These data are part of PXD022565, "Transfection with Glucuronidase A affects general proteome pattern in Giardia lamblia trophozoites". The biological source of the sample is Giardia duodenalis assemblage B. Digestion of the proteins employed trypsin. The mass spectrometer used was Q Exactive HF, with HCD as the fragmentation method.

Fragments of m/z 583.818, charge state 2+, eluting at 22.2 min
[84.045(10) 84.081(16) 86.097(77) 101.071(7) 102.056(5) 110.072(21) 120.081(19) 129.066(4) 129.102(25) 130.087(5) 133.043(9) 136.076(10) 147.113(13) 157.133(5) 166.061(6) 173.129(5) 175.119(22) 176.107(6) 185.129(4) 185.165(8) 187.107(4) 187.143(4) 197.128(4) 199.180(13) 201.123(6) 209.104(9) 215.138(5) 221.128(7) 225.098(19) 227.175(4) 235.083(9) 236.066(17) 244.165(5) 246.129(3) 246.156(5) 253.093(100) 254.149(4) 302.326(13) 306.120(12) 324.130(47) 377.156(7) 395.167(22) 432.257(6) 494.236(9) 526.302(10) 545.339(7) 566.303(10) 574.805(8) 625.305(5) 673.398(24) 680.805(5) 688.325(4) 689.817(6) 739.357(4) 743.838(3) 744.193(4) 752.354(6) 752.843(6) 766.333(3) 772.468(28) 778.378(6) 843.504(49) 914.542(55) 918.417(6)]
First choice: DHAAVQLSVAR
Confidence: secure
Molecular formula: C49H83N17O16
Intensity explained: 66%
Taxon: Giardia duodenalis
Measured neutral mass: 1165.621 Da
Assigned peaks: 175.119 -> y1, 246.156 -> y2, 432.257 -> y4, 545.339 -> y5, 673.398 -> y6, 772.468 -> y7, 843.504 -> y8, 914.542 -> y9, 526.302 -> y10^2, 253.093 -> b2, 324.130 -> b3, 395.167 -> b4, 494.236 -> b5, 235.083 -> b2-H2O, 306.120 -> b3-H2O, 377.156 -> b4-H2O, 225.098 -> a2, 173.129 -> LS-CO internal, 187.107 -> SV internal, 201.123 -> LS internal, 209.104 -> HA internal, 84.045 -> Q-NH3 immonium, 86.097 -> L/I immonium, 101.071 -> Q immonium, 110.072 -> H immonium